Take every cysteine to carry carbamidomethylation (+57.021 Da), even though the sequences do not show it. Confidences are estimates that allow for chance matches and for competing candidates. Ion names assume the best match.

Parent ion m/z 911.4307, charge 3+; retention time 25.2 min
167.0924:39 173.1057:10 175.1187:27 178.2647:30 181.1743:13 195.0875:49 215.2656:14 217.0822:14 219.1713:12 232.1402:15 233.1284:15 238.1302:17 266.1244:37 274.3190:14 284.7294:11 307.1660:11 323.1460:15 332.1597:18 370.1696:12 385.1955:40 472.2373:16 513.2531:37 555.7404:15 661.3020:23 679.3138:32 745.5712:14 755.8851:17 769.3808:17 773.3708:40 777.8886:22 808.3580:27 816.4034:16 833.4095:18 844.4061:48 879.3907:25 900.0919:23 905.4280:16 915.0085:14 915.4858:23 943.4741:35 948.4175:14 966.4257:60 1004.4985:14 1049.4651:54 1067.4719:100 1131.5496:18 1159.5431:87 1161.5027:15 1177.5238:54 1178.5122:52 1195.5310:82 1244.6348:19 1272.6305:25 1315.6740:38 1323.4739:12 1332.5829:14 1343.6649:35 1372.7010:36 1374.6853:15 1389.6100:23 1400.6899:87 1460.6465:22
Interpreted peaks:
175.1187: y1 +R
232.1402: y2 +G
679.3138: y6
808.3580: y7 +E
879.3907: y8 +A
966.4257: y9 +S
1067.4719: y10 +T
1195.5310: y11 +Q
1332.5829: y12 +H
1389.6100: y13 +G
1460.6465: y14 +A
385.1955: b3 +NNR
513.2531: b4 +Q
773.3708: b6 +PY
844.4061: b7 +A
943.4741: b8 +V
472.2373: b8++
1159.5431: b10 +SE
1272.6305: b11 +L
1343.6649: b12 +A
1400.6899: b13 +G
769.3808: b14++ +H
833.4095: b15++ +Q
661.3020: y6-H2O
948.4175: y9-H2O
1049.4651: y10-H2O
1177.5238: y11-H2O
1178.5122: y11-NH3
1131.5496: a10
1244.6348: a11
1315.6740: a12
1372.7010: a13
905.4280: p-H2O+++
167.0924: int. GH-CO
195.0875: int. GH
217.0822: int. SE
238.1302: int. HQ-CO
266.1244: int. HQ
323.1460: int. GHQ
332.1597: int. PYA
Top hit: NNRQPYAVSELAGHQTSAESW(ox)GTGR, probability 0.70
Neutral mass: 2731.270 Da

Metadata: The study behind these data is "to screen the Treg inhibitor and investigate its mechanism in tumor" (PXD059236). The sample comes from Homo sapiens. The study repurposes the cardiac glycoside Lanatoside C (Lac) as an inhibitor of the FOXP3/RUNX1 complex in regulatory T cells. Lac causes proteasomal degradation of RUNX1. To find the E3 ligase responsible, HEK293T cells expressing tagged RUNX1 were treated with MG132 and Lac, and RUNX1 immunoprecipitates (with IgG control) were analysed by IP-MS in three biological replicates. Sample details: strain: HEK293T expressing RUNX1-Clu-Myc; genotype: overexpression of RUNX1-Clu-Myc; treatment: MG132 then Lanatoside C; dose: MG132 5 µM; time: MG132 1 h, then Lanatoside C 6 h. Protease used: trypsin. These are HCD spectra acquired on Orbitrap Fusion Lumos.